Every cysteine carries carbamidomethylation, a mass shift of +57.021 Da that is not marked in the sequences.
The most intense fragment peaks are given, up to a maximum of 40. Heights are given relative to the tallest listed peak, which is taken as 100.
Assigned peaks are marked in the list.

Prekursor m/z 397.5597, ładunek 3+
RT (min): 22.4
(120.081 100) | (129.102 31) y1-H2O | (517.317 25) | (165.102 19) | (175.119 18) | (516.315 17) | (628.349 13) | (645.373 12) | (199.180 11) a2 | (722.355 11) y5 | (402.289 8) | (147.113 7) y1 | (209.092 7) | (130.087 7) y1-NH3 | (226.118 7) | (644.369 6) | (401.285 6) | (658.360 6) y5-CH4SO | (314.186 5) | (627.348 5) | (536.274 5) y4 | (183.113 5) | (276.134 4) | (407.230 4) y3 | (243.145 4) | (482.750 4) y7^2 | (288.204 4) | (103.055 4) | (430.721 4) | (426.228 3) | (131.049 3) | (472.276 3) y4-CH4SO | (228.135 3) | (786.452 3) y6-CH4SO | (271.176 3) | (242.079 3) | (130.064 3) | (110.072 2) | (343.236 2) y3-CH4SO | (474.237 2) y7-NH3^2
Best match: ILNKWEM(ox)LK
Confidence: probable
Mods: oxidation on M7 | Elemental formula: C55H91N13O14S | Mass error: +3.7 ppm | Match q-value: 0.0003 | Measured neutral mass: 1189.657 Da

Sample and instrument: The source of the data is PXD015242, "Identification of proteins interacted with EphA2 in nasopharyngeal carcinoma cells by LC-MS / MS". Material from Homo sapiens was analysed. Sample conditions: strain: 5-8F nasopharyngeal carcinoma cell line; material: cell lysate; health: nasopharyngeal carcinoma; extract: anti-EphA2 co-immunoprecipitate, SDS-PAGE in-gel tryptic digest. For digestion, trypsin was used. MS/MS on Q Exactive, fragmentation by HCD.